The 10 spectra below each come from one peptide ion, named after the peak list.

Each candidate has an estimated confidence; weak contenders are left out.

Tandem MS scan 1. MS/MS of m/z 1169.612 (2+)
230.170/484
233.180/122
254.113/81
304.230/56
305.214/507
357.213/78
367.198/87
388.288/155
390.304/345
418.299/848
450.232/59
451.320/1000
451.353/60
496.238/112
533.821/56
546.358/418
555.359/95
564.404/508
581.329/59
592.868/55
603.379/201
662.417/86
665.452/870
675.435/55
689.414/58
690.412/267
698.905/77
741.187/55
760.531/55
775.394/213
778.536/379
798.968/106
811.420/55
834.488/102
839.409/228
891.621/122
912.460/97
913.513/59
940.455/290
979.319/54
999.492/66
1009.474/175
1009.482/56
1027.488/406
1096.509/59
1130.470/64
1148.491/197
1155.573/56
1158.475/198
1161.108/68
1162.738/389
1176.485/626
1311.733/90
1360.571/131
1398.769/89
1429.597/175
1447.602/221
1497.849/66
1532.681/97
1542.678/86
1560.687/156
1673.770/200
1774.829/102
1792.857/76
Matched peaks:
ion	m/z
y1	451.320
y2	564.404
y3	665.452
y4	778.536
y5	891.621
y8	1162.738
y9	1311.733
y10	1398.769
y14	1792.857
b1	418.299
b2	546.358
b3	603.379
b4	690.412
b5	839.409
b6	940.455
b7	1027.488
b8	1176.485
b10	1360.571
b11	1447.602
b12	1560.687
b13	1673.770
b14	1774.829
y4-H2O	760.531
b7-H2O	1009.474
b8-H2O	1158.475
b11-H2O	1429.597
b12-H2O	1542.678
a1	390.304
a4	662.417
a6	912.460
a7	999.492
a8	1148.491
p-NH3 2+	1161.108
cleaved tag	305.214
Shortlist: {"[+304.2071]-LQGSC[+45.9877]TSC[+45.9877]PSSIITLK[+304.2071]": 0.90}
From protein: NFU1 iron-sulfur cluster scaffold homolog, mitochondrial (Nfu1, Q9QZ23) | Organism: Mus musculus

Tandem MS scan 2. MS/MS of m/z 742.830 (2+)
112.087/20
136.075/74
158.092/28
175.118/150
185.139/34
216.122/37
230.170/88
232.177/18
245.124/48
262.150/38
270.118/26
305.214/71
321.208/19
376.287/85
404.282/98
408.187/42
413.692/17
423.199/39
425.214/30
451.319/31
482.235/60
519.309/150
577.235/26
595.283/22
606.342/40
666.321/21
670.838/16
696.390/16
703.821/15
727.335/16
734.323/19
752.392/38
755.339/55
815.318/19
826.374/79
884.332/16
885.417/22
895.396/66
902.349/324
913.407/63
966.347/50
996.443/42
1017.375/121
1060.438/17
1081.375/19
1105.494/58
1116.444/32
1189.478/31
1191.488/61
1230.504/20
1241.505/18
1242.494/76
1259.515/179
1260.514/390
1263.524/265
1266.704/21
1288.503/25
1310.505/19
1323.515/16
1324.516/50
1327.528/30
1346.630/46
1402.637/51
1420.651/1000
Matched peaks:
ion	m/z
y1	175.118
y2	262.150
y3	425.214
y8	966.347
y9	1081.375
b1	404.282
b2	519.309
b3	606.342
b4	755.339
b5	826.374
b6	913.407
b7	1060.438
y1-NH3	158.092
y2-NH3	245.124
y3-NH3	408.187
y5-CH4SO	595.283
y6-CH4SO	666.321
y7-CH4SO	815.318
y8-CH4SO	902.349
y9-CH4SO	1017.375
b6-H2O	895.396
b7-CH4SO	996.443
a1	376.287
a6	885.417
R-NH3 immonium	112.087
Y immonium	136.075
cleaved tag	305.214
Shortlist: {"[+304.2071]-VDSC[+45.9877]ASM[+15.9949]YSR": 0.90}
From protein: AP-3 complex subunit delta-1 (Ap3d1, O54774) | Organism: Mus musculus

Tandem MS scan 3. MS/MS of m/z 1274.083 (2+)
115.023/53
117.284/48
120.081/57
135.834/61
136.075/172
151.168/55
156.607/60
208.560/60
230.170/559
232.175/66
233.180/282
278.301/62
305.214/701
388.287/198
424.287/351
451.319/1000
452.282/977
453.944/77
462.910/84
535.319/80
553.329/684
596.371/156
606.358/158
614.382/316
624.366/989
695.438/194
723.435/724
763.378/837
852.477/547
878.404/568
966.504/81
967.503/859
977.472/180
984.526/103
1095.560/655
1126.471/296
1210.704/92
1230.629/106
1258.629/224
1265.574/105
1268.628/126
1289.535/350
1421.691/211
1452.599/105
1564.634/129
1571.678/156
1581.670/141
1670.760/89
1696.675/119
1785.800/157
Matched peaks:
ion	m/z
y1	451.319
y2	614.382
y3	763.378
y4	878.404
y5	977.472
y6	1126.471
y7	1289.535
y8	1452.599
b1	452.282
b2	553.329
b3	624.366
b4	723.435
b5	852.477
b6	967.503
b7	1095.560
b8	1258.629
b9	1421.691
b2-H2O	535.319
b3-H2O	606.358
a1	424.287
a3	596.371
a4	695.438
a8	1230.629
p-NH3 2+	1265.574
F immonium	120.081
Y immonium	136.075
cleaved tag	305.214
Shortlist: {"[+304.2071]-FTAVEDQYYC[+45.9877]VDC[+45.9877]YK[+304.2071]": 0.90}
From protein: Four and a half LIM domains protein 1 (Fhl1, P97447) | Organism: Mus musculus

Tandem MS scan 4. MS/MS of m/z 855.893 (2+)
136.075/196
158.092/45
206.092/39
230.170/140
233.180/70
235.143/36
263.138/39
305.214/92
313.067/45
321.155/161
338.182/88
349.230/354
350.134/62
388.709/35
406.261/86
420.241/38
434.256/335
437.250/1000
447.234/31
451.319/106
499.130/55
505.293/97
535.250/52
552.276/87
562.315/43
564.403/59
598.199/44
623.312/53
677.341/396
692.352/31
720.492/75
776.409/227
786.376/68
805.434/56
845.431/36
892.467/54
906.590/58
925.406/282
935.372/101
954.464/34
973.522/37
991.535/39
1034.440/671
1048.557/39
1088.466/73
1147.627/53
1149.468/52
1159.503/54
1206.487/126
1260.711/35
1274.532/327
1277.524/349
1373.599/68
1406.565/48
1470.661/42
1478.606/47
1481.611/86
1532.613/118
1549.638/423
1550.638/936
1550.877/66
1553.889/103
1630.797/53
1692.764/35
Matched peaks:
ion	m/z
y2	338.182
y3	437.250
y4	552.276
y5	623.312
y6	786.376
y7	935.372
y8	1034.440
y9	1149.468
y10	1206.487
y11	1277.524
b1	434.256
b2	505.293
b3	562.315
b4	677.341
b5	776.409
b6	925.406
b7	1088.466
b8	1159.503
b9	1274.532
b10	1373.599
y1-NH3	158.092
y2-NH3	321.155
y4-NH3	535.250
a1	406.261
int. VY-CO	235.143
int. VY	263.138
int. C[+45.9877]Y	313.067
int. YAD	350.134
int. C[+45.9877]YAD	499.130
Y immonium	136.075
cleaved tag	305.214
Shortlist: {"[+304.2071]-EAGDVC[+45.9877]YADVYR": 0.90}
From protein: Serine/arginine-rich splicing factor 1 (Srsf1, Q6PDM2) | Organism: Mus musculus

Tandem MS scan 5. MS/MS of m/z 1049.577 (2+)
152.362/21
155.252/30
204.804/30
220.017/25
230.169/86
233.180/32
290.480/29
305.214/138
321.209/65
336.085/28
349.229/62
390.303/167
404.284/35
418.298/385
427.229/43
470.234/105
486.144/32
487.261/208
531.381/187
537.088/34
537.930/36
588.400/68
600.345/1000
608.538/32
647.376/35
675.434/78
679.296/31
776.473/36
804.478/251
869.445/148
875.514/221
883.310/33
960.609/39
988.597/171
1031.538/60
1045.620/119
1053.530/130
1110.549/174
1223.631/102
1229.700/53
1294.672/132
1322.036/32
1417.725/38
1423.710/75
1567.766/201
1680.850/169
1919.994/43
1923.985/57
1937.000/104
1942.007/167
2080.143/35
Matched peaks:
ion	m/z
y4	487.261
y5	600.345
y8	869.445
y10	1053.530
y11	1110.549
y12	1223.631
y13	1294.672
y14	1423.710
y16	1567.766
y17	1680.850
b1	418.298
b2	531.381
b3	588.400
b4	675.434
b5	804.478
b6	875.514
b7	988.597
b8	1045.620
b10	1229.700
y4-NH3	470.234
a1	390.303
cleaved tag	305.214
Shortlist: {"(tmtpro)-LLGSEALGPSPGDLPNTR": 0.99}
Cleavages seen: 11 of 17 | From protein: Obscurin (Obscn, A2AAJ9) | Organism: Mus musculus

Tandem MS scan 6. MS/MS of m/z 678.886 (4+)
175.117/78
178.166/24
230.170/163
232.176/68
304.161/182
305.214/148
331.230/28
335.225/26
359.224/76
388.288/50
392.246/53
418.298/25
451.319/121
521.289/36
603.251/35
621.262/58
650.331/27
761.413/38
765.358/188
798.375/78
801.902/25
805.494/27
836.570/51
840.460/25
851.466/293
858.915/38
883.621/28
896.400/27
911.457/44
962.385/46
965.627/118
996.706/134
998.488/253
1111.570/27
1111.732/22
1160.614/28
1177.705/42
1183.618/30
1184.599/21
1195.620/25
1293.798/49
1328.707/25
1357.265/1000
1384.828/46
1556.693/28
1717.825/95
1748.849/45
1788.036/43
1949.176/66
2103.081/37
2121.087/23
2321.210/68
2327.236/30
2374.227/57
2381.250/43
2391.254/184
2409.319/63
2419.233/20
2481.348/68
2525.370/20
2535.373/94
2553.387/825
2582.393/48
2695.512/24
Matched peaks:
ion	m/z
y1	451.319
y2	883.621
y3	996.706
y4	1111.732
y7	1384.828
b1	392.246
b2	521.289
b3	650.331
b4	765.358
b5	896.400
b6	1328.707
b10 2+	858.915
cleaved tag	305.214
Shortlist: {"(tmtpro)-SEEDMK(tmtpro)GSEDLK(tmtpro)K(tmtpro)": 0.90}
Cleavages seen: 10 of 12 | From protein: Myoglobin (Mb, P04247) | Organism: Mus musculus

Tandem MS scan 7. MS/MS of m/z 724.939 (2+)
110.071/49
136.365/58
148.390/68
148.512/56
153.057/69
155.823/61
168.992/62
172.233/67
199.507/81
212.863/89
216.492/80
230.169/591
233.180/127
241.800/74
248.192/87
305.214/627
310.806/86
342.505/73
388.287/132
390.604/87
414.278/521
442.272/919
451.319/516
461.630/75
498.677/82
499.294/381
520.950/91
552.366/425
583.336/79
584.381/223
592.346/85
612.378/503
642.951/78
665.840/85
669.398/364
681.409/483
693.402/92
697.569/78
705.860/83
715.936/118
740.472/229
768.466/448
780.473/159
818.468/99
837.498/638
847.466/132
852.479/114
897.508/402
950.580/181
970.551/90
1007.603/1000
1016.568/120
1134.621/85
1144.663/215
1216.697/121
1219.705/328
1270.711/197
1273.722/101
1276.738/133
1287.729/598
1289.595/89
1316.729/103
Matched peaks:
ion	m/z
y1	451.319
y2	552.366
y3	681.409
y4	780.473
y5	837.498
y6	950.580
y7	1007.603
b1	442.272
b2	499.294
b3	612.378
b4	669.398
b5	768.466
b6	897.508
a1	414.278
a3	584.381
a5	740.472
p-H2O 2+	715.936
H immonium	110.071
cleaved tag	305.214
Shortlist: {"(tmtpro)-HGLGVETK(tmtpro)": 0.99}
Cleavages seen: 7 of 7 | From protein: Junctophilin-1 (Jph1, Q9ET80) | Organism: Mus musculus

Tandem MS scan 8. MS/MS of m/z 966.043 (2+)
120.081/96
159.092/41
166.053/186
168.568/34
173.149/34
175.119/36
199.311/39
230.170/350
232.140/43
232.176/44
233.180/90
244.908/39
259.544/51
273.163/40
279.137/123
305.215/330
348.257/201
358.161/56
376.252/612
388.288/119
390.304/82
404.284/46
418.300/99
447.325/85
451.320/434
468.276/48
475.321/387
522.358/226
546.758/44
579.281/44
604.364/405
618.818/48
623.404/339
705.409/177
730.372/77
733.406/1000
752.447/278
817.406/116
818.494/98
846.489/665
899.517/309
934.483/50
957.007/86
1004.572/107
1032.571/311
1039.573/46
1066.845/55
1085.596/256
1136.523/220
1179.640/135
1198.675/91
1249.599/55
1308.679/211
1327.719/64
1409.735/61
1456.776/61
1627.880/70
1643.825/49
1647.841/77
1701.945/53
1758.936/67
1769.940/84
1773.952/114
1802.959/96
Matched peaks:
ion	m/z
y1	451.320
y2	522.358
y3	623.404
y4	752.447
y5	899.517
y6	1085.596
y7	1198.675
y8	1327.719
y9	1456.776
b1	376.252
b2	475.321
b3	604.364
b4	733.406
b5	846.489
b6	1032.571
b7	1179.640
b8	1308.679
b9	1409.735
a1	348.257
a2	447.325
a4	705.409
a5	818.494
a6	1004.572
int. VEE	358.161
F immonium	120.081
W immonium	159.092
cleaved tag	305.215
Shortlist: {"(tmtpro)-AVEEIWFETAK(tmtpro)": 0.99}
Cleavages seen: 10 of 10 | From protein: Hydroxylysine kinase (Hykk, Q5U5V2) | Organism: Mus musculus

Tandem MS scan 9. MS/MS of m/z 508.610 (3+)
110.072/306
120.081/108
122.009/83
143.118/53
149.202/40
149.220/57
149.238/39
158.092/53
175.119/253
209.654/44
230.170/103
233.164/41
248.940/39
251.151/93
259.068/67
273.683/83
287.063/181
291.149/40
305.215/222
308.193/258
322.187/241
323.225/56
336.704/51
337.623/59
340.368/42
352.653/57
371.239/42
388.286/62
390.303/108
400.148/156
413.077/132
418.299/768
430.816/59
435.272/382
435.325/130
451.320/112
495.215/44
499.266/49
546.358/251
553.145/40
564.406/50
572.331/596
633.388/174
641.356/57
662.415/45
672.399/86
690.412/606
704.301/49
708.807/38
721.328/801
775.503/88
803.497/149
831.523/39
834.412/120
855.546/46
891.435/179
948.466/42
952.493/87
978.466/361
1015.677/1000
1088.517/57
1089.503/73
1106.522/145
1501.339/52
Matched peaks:
ion	m/z
y1	175.119
y2	322.187
y3	435.272
y4	572.331
y5	721.328
y6	834.412
y7	891.435
y8	978.466
y9	1106.522
b1	418.299
b2	546.358
b3	633.388
b4	690.412
b5	803.497
b6	952.493
y1-NH3	158.092
y5-NH3	704.301
y5-NH3 2+	352.653
y9-H2O	1088.517
y9-NH3	1089.503
b4-H2O	672.399
a1	390.303
a4	662.415
a5	775.503
int. HL	251.151
int. C[+45.9877]H-CO	259.068
int. C[+45.9877]H	287.063
int. IC[+45.9877]H	400.148
H immonium	110.072
F immonium	120.081
cleaved tag	305.215
Shortlist: {"[+304.2071]-LQSGIC[+45.9877]HLFR": 0.90}
From protein: Aspartate--tRNA ligase, cytoplasmic (Dars1, Q922B2) | Organism: Mus musculus

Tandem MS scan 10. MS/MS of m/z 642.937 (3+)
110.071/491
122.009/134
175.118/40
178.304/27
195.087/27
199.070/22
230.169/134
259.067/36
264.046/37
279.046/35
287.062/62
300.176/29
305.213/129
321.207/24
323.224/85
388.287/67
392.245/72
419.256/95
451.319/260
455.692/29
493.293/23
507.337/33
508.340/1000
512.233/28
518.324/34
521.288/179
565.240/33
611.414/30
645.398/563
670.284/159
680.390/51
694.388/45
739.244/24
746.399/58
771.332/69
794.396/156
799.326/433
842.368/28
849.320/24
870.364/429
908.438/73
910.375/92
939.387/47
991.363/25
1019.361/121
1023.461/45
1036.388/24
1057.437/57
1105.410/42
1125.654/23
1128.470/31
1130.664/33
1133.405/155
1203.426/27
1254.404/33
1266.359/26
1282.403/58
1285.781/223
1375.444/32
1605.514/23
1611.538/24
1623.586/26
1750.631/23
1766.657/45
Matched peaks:
ion	m/z
y1	451.319
y2	508.340
y3	645.398
y4	794.396
y5	908.438
y6	1057.437
y7	1128.470
b1	392.245
b2	521.288
b3	670.284
b4	799.326
b5	870.364
b6	1019.361
b7	1133.405
b8	1282.403
a2	493.293
a4	771.332
a5	842.368
a6	991.363
a7	1105.410
a8	1254.404
int. HG	195.087
int. C[+45.9877]H-CO	259.067
int. C[+45.9877]N	264.046
int. EC[+45.9877]	279.046
int. C[+45.9877]H	287.062
H immonium	110.071
cleaved tag	305.213
Shortlist: {"[+304.2071]-SEC[+45.9877]EAC[+45.9877]NC[+45.9877]HGK[+304.2071]": 0.90}
From protein: Laminin subunit alpha-2 (Lama2, Q60675) | Organism: Mus musculus

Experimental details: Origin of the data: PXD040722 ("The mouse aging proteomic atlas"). Species: Mus musculus. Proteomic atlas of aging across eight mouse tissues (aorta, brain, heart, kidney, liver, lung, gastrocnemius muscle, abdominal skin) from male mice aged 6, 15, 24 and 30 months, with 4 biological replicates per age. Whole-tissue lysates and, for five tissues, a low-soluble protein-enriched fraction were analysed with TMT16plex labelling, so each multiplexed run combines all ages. Peptides were generated by digestion with trypsin. Analysis was carried out on Orbitrap Fusion Lumos.